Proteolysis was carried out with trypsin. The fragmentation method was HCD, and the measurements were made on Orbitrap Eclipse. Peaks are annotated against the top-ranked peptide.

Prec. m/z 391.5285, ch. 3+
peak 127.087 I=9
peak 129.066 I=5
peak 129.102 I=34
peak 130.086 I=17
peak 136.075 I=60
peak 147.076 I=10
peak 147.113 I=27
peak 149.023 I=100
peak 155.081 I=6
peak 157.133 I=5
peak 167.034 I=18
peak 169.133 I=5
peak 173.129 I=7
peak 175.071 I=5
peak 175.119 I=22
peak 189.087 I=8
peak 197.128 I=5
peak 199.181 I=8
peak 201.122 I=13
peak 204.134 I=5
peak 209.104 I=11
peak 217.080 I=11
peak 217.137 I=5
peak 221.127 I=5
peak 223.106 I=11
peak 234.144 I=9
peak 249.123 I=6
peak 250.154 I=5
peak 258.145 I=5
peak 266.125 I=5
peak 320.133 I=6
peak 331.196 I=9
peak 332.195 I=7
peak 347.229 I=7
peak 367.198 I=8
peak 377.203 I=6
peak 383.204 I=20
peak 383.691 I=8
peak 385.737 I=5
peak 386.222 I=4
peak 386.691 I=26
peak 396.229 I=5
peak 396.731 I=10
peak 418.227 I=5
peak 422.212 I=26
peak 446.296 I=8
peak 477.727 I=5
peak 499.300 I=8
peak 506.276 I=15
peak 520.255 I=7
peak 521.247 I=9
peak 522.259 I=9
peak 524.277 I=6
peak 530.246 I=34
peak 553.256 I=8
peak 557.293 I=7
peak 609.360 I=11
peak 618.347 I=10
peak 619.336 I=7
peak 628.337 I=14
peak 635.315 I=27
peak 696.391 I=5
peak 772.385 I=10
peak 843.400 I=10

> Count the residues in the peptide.
The peptide has 10 residues.

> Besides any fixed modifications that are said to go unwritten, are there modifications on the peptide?
No, nothing to report.

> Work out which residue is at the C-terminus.
The residue is arginine (R).

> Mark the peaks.
175.119 = y1 +R, 506.276 = y4 +SLM, 635.315 = y5 +E, 772.385 = y6 +H, 386.691 = y6(2+), 843.400 = y7 +A, 422.212 = y7(2+), 530.246 = y9(2+) +SE, 201.122 = b2 +LS, 477.727 = y8-H2O(2+), 521.247 = y9-H2O(2+), 520.255 = b5-H2O, 173.129 = a2

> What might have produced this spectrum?
LSEAHESLMR
Assignment confidence: very strong

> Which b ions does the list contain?
b2.